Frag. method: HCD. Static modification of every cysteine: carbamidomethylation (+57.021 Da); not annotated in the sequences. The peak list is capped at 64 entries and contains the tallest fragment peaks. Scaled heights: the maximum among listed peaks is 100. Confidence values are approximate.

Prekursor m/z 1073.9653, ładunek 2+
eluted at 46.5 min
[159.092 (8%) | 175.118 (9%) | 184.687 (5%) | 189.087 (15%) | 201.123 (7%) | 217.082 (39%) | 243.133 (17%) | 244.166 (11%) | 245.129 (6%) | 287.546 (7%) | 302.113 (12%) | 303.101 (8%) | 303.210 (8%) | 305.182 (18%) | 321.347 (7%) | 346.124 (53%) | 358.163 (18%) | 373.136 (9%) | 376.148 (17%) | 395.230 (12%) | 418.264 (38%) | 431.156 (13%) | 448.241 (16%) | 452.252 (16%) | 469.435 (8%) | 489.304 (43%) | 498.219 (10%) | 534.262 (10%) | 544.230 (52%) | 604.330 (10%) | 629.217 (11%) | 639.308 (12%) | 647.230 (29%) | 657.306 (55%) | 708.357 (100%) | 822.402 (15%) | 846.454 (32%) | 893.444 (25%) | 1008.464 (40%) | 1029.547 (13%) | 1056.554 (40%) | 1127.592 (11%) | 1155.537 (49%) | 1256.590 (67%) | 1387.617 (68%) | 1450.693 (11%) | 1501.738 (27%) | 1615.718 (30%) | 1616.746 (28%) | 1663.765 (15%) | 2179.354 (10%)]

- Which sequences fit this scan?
  SEEWDLMTFDANPYDSVK
P(correct): 0.99

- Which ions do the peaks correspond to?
  159.092 [W immonium] | 189.087 [a2] | 217.082 [b2] | 302.113 [internal WD] | 346.124 [b3] | 376.148 [internal PYD] | 431.156 [internal EWD] | 448.241 [y4] | 629.217 [b5-H2O] | 647.230 [b5] | 708.357 [y6] | 822.402 [y7] | 893.444 [y8] | 1008.464 [y9] | 1155.537 [y10] | 1256.590 [y11] | 1387.617 [y12] | 1615.718 [y14]

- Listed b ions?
  b2, b3 and b5.